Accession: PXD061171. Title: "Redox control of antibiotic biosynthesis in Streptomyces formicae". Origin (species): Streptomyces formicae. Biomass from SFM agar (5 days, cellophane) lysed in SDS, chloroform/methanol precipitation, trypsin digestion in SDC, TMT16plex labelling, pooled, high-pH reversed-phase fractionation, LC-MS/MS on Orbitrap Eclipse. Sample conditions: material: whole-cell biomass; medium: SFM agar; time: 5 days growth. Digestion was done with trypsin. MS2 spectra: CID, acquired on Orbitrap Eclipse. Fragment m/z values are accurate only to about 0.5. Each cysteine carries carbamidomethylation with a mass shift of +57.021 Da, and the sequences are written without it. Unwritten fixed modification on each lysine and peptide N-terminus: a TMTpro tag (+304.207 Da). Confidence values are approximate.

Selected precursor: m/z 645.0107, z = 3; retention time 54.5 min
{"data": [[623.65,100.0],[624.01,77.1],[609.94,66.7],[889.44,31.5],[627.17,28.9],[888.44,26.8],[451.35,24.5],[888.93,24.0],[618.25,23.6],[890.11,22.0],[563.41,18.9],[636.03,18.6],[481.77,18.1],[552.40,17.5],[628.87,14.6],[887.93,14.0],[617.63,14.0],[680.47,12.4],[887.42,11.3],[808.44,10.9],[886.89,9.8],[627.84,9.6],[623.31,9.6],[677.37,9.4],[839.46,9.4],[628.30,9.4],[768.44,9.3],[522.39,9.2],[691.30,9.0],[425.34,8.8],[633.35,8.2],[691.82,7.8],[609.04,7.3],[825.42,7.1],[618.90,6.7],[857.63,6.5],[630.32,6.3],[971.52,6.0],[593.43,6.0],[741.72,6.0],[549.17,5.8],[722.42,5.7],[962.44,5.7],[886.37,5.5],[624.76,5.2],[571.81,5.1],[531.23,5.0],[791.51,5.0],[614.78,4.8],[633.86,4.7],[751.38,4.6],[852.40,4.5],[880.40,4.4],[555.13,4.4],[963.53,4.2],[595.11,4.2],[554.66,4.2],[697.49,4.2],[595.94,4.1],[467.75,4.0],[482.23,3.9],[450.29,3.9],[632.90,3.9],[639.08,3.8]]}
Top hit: M[+15.9949]MLEHYQQTK - 60%; or MM[+15.9949]LEHYQQTK - 35%
Too few site-determining ions to place the modification firmly.
Protein match: Aldehyde dehydrogenase (KY5_0560, A0A291Q245)
Protein's organism: Streptomyces formicae
Neutral mass: 1932.010 Da
Matched peaks under the best match: 451.35 is y1, 481.77 is b5(2+), 552.40 is y2, 563.41 is b6(2+), 680.47 is y3, 691.30 is b8(2+), 808.44 is y4, 825.42 is b4, 962.44 is b5, 963.53 is b5 isotope, 971.52 is y5